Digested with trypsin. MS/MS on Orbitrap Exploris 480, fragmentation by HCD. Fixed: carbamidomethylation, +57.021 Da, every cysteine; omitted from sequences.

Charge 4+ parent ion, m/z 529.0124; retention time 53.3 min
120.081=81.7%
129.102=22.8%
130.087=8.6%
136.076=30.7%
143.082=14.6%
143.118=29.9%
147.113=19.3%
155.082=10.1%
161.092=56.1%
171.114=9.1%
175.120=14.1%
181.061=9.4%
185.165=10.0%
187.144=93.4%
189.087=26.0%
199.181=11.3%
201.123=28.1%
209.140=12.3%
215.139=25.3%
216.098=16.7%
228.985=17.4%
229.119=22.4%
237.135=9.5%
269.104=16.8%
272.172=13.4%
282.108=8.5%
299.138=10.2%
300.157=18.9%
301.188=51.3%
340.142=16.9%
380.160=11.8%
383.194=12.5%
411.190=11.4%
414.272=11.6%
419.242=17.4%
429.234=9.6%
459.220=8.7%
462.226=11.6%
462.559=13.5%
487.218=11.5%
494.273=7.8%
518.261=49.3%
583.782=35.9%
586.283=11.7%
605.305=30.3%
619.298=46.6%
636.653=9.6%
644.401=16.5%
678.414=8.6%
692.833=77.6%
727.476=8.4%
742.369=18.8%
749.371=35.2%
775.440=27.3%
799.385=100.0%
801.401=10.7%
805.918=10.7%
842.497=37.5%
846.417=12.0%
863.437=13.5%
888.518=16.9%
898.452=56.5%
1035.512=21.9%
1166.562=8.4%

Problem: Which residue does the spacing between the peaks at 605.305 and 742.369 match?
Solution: The two peaks differ by 137.064; this matches histidine (H), residue mass 137.059.

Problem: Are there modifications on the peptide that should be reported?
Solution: No, there is none to report.

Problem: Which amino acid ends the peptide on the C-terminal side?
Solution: Arginine, i.e. R.

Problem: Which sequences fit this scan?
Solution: TSQADLLFAMHVGHGEFPR
Confidence: confident, 99%

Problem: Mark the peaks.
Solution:
| m/z | ion |
|---|---|
| 120.08 | immonium F |
| 161.09 | a2 |
| 175.12 | y1 |
| 189.09 | b2 |
| 201.12 | internal DL-CO |
| 209.14 | internal HV-CO |
| 216.10 | internal SQ |
| 229.12 | internal DL |
| 237.14 | internal HV |
| 272.17 | y2 |
| 299.14 | b3-H2O |
| 300.16 | y8^3+ |
| 340.14 | internal AMH |
| 419.24 | y3 |
| 462.23 | y12^3+ |
| 462.56 | y12^3+ isotope |
| 518.26 | y9^2+ |
| 583.78 | y10^2+ |
| 605.31 | y5 |
| 619.30 | y11^2+ |
| 692.83 | y12^2+ |
| 742.37 | y6 |
| 749.37 | y13^2+ |
| 799.39 | y7 |
| 805.92 | y14^2+ |
| 863.44 | y15^2+ |
| 898.45 | y8 |
| 1035.51 | y9 |
| 1166.56 | y10 |

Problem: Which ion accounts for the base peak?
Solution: The ion observed at m/z 799.385 is y7. It represents the last 7 residues (GHGEFPR), charge 1+.

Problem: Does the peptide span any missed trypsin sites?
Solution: None present.

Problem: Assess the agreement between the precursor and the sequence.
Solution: Compared with the calculated m/z (529.0125), the error amounts to -0.3 ppm.